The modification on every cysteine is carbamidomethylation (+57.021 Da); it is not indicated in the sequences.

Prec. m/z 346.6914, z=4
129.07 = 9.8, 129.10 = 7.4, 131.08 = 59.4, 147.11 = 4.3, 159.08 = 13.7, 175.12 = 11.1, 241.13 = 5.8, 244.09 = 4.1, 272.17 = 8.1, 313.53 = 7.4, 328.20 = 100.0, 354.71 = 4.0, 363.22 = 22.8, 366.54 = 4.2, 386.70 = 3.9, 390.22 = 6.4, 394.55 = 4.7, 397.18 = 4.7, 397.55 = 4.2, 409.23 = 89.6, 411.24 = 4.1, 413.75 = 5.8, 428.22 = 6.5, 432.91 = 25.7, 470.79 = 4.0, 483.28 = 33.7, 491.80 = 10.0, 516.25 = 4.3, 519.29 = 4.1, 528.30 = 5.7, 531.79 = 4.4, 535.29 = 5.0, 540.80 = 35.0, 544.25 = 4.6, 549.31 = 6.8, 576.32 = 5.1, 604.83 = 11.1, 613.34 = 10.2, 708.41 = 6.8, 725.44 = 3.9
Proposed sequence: SAGADTRPTVRPR, near certain
Formula: C56H98N22O19
Precursor error: -1.0 ppm
Bond coverage: 8 of 12
Organism: Homo sapiens
Measured neutral mass: 1382.736 Da
Order not fixed by the main ion series: T6-R7, P8-R11
Labelled peaks: 129.07 [internal AG] | 131.08 [a2] | 159.08 [b2] | 175.12 [y1] | 244.09 [internal GAD] | 272.17 [y2] | 328.20 [y8³⁺] | 354.71 [y6-NH3²⁺] | 363.22 [y6²⁺] | 366.54 [y9³⁺] | 390.22 [y10³⁺] | 409.23 [y11³⁺] | 411.24 [y3-NH3] | 432.91 [y12³⁺] | 483.28 [y8-NH3²⁺] | 491.80 [y8²⁺] | 540.80 [y9-NH3²⁺] | 549.31 [y9²⁺] | 576.32 [y10-NH3²⁺] | 604.83 [y11-NH3²⁺] | 613.34 [y11²⁺] | 708.41 [y6-NH3] | 725.44 [y6]

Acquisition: The origin of the sample is Homo sapiens. Recorded for this sample: clinical group: histologically normal; time: adult; material: ovary; extract: basic reversed-phase peptide fractionation; method: basic reversed-phase fractionation, LTQ Orbitrap Elite; fraction: 14. Fragmentation was carried out by HCD.